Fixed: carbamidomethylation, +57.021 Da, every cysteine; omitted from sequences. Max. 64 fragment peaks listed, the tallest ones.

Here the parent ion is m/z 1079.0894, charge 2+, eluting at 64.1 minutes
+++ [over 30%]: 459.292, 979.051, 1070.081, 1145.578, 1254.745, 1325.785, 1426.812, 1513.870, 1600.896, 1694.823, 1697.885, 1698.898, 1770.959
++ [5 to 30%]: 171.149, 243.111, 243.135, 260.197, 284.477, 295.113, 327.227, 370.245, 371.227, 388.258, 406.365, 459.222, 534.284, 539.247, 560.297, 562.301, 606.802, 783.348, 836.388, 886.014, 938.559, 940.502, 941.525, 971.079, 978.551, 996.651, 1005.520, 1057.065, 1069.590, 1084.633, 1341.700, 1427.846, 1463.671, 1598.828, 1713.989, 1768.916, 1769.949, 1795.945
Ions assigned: 243.111 NAG internal | 260.197 y(2) | 370.245 y(3)-H2O | 371.227 y(3)-NH3 | 388.258 y(3) | 459.292 y(4) | 539.247 b(6)-NH3 | 886.014 y(17) 2+ | 978.551 y(19) 2+ | 979.051 y(19) 2+ iso1 | 1005.520 b(20) 2+ | 1069.590 precursor-H2O 2+ | 1070.081 precursor-NH3 2+ | 1084.633 y(9) | 1254.745 y(11) | 1325.785 y(12) | 1341.700 b(14) | 1426.812 y(13) | 1513.870 y(14) | 1598.828 b(16) | 1600.896 y(15) | 1697.885 b(17) | 1698.898 b(17) iso1 | 1713.989 y(16) | 1768.916 b(18)
Plausible peptides:
#1 AENAGLSSTAGLLREQVAQLK picked at isotope +1 (90%)
Monoisotopic mass: 2155.1597 Da; Explained intensity: 61%; Backbone bonds with an ion: 15 of 20; Neutral mass: 2156.164 Da (M+1 peak)

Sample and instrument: The sample was prepared from Homo sapiens. Experimental condition: strain: U2OS; treatment: hydroxyurea; time: 24 h; extract: His10-SUMO-2 conjugate purification (denaturing). Enzyme used for proteolysis: trypsin. The fragmentation method was HCD.